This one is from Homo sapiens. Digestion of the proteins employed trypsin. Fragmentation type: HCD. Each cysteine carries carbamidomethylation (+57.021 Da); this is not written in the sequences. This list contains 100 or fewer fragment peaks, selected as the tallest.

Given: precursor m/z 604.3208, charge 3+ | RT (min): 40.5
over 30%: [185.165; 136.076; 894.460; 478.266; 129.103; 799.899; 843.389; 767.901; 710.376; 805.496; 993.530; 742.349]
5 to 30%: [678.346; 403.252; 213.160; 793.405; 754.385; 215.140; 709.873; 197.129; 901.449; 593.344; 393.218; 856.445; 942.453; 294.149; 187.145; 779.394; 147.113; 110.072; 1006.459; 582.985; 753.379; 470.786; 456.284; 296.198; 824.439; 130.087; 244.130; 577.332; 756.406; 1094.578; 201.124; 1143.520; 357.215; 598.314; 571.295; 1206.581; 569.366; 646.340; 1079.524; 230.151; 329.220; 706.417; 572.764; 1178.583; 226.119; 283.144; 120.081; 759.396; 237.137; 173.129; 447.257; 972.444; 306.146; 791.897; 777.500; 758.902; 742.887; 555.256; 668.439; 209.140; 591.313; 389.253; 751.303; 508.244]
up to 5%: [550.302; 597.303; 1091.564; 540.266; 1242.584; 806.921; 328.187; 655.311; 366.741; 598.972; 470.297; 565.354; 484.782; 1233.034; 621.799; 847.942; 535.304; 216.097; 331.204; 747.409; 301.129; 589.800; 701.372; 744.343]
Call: VLDKIVHYTSFDVM(ox)K
Match probability: 99%
Molecular formula: C83H131N19O24S | Bonds covered: 14 of 14 | Protein: Sulfotransferase 1C4 (SULT1C4, O75897) | Position in protein: 226-240 | Observed mass: 1809.941 Da | Residues the ladder does not order: none
Annotation:
110.07	imm. H
120.08	imm. F
129.10	y_1-H2O
130.09	y_1-NH3
136.08	imm. Y
147.11	y_1
185.17	a_2
209.14	internal-VH-CO
213.16	b_2
230.15	y_2-CH4SO
237.14	internal-VH
244.13	internal-DK
294.15	y_2
301.13	internal-HY
328.19	b_3
329.22	y_3-CH4SO
357.22	internal-LDK
393.22	y_3
403.25	b_7++
456.28	b_4
470.30	internal-LDKI
484.78	b_8++
508.24	y_4
535.30	b_9++
569.37	b_5
571.30	y_14+++
582.99	precursor-CH4SO+++
589.80	y_10-CH4SO++
591.31	y_5-CH4SO
598.31	precursor-H2O+++
621.80	y_10++
646.34	y_11-CH4SO++
655.31	y_5
668.44	b_6
678.35	y_11++
709.87	b_12++
710.38	b_12++ isotope
742.35	y_6
759.40	b_13++
767.90	y_13-CH4SO++
777.50	a_7
779.39	y_7-CH4SO
799.90	y_13++
805.50	b_7
824.44	y_14-CH4SO++
843.39	y_7
856.45	y_14++
942.45	y_8-CH4SO
1006.46	y_8
1079.52	y_9-CH4SO
1143.52	y_9
1178.58	y_10-CH4SO
1242.58	y_10